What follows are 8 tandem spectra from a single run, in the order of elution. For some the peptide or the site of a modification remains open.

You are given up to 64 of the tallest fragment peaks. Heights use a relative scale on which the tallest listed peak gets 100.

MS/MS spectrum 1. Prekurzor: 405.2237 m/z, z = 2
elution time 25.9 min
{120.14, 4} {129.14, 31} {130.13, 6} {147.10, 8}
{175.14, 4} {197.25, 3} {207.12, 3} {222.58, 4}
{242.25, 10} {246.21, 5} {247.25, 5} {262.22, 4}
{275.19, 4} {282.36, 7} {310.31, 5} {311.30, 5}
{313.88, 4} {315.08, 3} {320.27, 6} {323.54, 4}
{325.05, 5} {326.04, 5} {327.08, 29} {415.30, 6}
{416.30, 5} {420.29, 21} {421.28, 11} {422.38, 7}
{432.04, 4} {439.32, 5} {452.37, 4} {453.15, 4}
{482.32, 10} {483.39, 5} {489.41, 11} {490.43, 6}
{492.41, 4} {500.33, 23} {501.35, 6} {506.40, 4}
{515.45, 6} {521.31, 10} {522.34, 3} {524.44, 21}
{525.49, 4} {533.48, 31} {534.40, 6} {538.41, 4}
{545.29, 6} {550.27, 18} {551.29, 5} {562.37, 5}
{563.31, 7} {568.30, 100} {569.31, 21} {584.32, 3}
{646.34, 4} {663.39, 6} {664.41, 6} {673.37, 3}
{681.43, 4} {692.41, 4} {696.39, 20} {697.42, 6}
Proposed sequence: unidentified

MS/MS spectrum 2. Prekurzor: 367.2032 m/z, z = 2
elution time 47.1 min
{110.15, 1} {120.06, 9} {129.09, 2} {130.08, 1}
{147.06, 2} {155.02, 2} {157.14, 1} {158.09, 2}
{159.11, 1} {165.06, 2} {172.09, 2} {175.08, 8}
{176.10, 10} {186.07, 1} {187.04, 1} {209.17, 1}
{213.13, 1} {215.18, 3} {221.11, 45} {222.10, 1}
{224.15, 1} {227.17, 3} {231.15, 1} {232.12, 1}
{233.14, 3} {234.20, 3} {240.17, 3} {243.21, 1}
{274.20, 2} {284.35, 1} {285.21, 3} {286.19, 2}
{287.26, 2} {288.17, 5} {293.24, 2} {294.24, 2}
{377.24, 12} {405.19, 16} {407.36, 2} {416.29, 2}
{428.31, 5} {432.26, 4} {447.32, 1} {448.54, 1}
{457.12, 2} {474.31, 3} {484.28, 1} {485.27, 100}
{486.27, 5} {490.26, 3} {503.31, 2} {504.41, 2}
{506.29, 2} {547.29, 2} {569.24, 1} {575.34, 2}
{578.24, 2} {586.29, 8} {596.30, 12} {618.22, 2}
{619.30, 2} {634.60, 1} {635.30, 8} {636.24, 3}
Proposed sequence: FTGVPGR (0.95)
Intensity explained: 60% | Bonds covered: 5 of 6 | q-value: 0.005 | Source protein: UDP-N-acetylmuramoyl-L-alanyl-D-glutamate--2,6-diaminopimelate ligase (murE, A0A150WNX3) | Protein positions: 332-338 | Protein's organism: Bdellovibrio bacteriovorus | Residues the ladder does not order: P5-G6
Identified fragments: 175.08 is y1; 428.31 is y4; 485.27 is y5; 586.29 is y6; 405.19 is b4; 288.17 is b3-H2O; 221.11 is a2; 377.24 is a4; 486.27 is y5 13C

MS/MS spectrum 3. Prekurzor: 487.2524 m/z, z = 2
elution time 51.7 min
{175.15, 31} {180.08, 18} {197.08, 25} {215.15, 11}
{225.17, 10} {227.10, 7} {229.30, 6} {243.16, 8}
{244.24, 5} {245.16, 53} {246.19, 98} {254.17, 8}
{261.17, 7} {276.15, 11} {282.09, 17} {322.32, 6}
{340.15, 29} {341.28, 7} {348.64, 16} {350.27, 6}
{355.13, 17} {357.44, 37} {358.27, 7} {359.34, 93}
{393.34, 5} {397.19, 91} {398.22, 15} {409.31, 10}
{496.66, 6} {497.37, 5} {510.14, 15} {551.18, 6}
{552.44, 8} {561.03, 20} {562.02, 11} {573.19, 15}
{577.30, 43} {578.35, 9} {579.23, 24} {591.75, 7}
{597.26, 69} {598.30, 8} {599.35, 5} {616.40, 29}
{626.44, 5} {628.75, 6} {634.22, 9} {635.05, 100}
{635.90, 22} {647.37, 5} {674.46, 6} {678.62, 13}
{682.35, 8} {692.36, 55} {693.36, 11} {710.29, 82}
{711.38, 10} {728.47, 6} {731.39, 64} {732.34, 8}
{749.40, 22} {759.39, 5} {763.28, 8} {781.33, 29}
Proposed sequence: not identified

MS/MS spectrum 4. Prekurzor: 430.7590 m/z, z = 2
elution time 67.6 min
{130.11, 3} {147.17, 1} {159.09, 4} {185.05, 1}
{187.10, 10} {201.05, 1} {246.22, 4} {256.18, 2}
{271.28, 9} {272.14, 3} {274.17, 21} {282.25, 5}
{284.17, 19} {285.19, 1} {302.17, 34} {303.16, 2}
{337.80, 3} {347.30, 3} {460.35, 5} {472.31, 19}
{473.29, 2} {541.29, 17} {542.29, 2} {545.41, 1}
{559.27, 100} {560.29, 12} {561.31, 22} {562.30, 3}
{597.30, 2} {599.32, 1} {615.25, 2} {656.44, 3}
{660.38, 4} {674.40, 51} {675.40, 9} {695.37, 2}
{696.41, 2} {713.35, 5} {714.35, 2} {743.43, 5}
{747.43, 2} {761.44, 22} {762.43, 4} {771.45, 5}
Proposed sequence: VSLTLAEK (0.85) or anything else (0.15)
Intensity explained: 36% | Bonds covered: 6 of 7 | Residues the ladder does not order: A6-E7
Identified fragments: 147.17 is y1; 347.30 is y3; 460.35 is y4; 561.31 is y5; 674.40 is y6; 337.80 is y6++; 761.44 is y7; 187.10 is b2; 714.35 is b7; 130.11 is y1-NH3; 656.44 is y6-H2O; 743.43 is y7-H2O; 282.25 is b3-H2O; 696.41 is b7-H2O; 159.09 is a2; 562.30 is y5 13C; 675.40 is y6 13C; 762.43 is y7 13C

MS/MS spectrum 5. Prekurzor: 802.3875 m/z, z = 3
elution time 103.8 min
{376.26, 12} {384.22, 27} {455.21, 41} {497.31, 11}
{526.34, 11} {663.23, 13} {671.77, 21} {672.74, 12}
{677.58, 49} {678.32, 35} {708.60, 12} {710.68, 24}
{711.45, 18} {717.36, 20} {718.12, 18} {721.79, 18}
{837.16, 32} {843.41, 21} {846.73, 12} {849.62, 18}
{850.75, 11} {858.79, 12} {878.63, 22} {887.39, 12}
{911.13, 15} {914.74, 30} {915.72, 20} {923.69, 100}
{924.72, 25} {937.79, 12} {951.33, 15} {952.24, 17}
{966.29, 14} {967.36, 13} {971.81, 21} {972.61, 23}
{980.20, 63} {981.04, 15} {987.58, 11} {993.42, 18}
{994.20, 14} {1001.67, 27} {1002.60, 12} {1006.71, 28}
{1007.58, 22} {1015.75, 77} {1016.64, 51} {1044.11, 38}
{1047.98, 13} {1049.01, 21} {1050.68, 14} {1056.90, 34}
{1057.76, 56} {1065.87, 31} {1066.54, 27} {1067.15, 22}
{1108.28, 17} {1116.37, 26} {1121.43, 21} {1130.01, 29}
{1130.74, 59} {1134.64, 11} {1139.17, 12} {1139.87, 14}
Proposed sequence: ELDAREEELNRMETELATQK (0.80) or anything else (0.20)
Identified fragments: 376.26 is y3; 1050.68 is y9; 717.36 is y12++; 846.73 is y14++; 911.13 is y15++; 843.41 is b7; 972.61 is b8; 678.32 is b11++; 923.69 is b15++; 980.20 is b16++; 1015.75 is b17++; 1065.87 is b18++

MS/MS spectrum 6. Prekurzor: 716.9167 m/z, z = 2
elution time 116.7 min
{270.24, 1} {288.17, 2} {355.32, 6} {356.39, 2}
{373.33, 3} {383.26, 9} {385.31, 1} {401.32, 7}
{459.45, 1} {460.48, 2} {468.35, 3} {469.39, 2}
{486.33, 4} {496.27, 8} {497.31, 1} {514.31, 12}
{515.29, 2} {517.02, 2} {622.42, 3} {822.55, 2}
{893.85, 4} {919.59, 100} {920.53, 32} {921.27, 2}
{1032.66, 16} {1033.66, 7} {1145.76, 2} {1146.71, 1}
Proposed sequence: RMLIARVATM(+15.99)VR (0.50) or anything else (0.50)
Identified fragments: 919.59 is y8; 460.48 is y8++; 1032.66 is y9; 288.17 is b2; 401.32 is b3; 514.31 is b4; 270.24 is b2-H2O; 383.26 is b3-H2O; 496.27 is b4-H2O; 822.55 is b7-H2O; 373.33 is a3; 486.33 is a4; 515.29 is b4 13C; 920.53 is y8 13C; 1033.66 is y9 13C

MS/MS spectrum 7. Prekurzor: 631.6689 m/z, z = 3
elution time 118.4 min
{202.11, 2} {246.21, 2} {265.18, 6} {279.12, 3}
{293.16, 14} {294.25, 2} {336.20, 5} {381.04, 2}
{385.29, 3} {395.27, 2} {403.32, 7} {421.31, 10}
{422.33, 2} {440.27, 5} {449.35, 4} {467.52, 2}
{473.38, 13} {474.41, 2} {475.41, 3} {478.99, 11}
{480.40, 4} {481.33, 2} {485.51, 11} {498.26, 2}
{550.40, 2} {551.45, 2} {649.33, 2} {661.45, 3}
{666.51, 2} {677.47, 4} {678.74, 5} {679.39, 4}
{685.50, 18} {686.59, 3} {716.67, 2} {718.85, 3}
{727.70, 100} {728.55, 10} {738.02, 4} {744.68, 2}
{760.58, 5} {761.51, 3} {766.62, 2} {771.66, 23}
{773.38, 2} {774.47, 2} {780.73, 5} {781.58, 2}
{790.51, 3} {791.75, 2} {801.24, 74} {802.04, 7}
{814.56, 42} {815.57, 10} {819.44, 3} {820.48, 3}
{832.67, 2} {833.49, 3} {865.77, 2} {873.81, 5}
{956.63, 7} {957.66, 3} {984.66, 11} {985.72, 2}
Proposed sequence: no peptide assigned

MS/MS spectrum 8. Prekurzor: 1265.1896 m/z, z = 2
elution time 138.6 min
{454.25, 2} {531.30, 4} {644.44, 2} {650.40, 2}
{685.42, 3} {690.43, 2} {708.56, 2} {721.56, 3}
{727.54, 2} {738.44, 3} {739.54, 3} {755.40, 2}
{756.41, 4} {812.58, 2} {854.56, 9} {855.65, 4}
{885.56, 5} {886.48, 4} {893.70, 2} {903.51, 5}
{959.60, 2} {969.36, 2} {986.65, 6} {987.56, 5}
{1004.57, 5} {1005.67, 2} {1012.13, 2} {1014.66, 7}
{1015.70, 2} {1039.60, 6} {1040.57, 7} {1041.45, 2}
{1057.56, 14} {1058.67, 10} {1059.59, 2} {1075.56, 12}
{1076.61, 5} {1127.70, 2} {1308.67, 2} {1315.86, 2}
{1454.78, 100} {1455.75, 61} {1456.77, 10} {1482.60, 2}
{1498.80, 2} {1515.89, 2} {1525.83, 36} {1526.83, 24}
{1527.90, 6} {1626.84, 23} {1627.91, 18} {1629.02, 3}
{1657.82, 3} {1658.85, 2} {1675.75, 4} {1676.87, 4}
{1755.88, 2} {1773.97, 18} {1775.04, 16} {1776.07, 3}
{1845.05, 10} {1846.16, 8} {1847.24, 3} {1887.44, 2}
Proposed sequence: unidentified

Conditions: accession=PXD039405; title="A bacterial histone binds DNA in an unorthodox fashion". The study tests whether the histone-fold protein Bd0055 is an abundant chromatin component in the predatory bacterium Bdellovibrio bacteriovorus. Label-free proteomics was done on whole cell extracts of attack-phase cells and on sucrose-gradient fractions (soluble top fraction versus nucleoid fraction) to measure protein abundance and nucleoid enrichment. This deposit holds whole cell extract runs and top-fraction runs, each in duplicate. Experimental condition: organism: Bdellovibrio bacteriovorus; material: cells; extract: sucrose gradient top fraction (soluble cytosolic proteins); method: LTQ Orbitrap Velos, CID, 120 min stepped gradient. Enzyme: trypsin. Precursors were fragmented using CID. Fragment masses are of low resolution, good to about 0.5 m/z.